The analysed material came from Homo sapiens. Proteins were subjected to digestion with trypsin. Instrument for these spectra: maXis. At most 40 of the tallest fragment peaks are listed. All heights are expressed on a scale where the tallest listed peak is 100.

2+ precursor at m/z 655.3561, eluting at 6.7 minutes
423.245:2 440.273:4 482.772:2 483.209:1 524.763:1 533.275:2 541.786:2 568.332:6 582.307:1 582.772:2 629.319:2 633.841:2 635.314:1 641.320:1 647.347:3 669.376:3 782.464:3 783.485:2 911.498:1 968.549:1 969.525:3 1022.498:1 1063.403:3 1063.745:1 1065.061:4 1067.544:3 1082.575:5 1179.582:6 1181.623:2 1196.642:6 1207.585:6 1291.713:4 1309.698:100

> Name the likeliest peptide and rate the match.
LNNGEITQHRK
Probability: 0.90
Not ruled out: none found

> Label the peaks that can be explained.
440.27	y3
568.33	y4
669.38	y5
782.46	y6
911.50	y7
1082.58	y9
541.79	y9++
641.32	b6
582.31	b10++
423.25	y3-NH3
533.28	y9-NH3++
1179.58	y10-NH3
1309.70	parent